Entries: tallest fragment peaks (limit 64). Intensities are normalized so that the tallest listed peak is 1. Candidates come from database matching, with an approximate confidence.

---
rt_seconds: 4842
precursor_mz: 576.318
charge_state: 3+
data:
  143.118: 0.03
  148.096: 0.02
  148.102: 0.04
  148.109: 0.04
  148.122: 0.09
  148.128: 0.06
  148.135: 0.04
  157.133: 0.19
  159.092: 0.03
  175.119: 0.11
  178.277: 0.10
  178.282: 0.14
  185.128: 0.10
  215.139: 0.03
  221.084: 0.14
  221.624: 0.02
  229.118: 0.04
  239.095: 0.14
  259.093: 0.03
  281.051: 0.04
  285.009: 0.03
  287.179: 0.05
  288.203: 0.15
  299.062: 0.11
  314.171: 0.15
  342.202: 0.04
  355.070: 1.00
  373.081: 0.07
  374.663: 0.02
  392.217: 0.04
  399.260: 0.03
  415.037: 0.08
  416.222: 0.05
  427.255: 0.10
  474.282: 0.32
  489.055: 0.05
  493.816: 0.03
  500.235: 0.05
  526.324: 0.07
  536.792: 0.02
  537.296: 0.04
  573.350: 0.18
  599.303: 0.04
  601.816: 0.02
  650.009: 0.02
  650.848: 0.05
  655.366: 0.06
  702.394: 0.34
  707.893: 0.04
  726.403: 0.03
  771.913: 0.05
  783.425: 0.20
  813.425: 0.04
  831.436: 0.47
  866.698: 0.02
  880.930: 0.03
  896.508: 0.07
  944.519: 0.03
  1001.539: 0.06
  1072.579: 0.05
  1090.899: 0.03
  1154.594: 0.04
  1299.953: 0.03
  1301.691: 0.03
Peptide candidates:
- ALEIVEAGIEEVWIR 99%
Mods: none; Elemental formula: C79H127N19O24; Monoisotopic mass: 1725.9301 Da; Cleavages seen: 13 of 14; Source protein: DNA-directed RNA polymerase subunit beta' (rpoC, P37871); Location: 873-887; Order not fixed by the main ion series: A1-L2
Annotated peaks: 831.436 = y6, 702.394 = y5, 474.282 = y3, 783.425 = b8, 157.133 = a2, 573.350 = y4, 288.203 = y2, 314.171 = b3, 175.119 = y1, 427.255 = b4, 185.128 = b2, 526.324 = b5, 896.508 = b9, 655.366 = b6, 1001.539 = y8, 416.222 = y6++, 287.179 = y4++, 650.848 = y11++, 1072.579 = y9, 771.913 = y13++, 229.118 = internal-VE, 813.425 = y6-H2O, 342.202 = internal-EIV, 1154.594 = b11, 159.092 = Imm-W, 726.403 = b7, 944.519 = y7, 399.260 = a4, 259.093 = internal-EE, 536.792 = y9++

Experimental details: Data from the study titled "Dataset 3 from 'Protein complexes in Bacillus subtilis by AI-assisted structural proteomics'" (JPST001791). The sample under study is from Bacillus subtilis subsp. subtilis str. 168. Recorded for this sample: strain: 168; material: cells, soluble proteome; treatment: in-cell crosslinking with DSSO; extract: crosslinked peptides enriched by cation exchange and size exclusion chromatography. The enzyme used for digestion was trypsin. Acquisition was done on Orbitrap Fusion Lumos.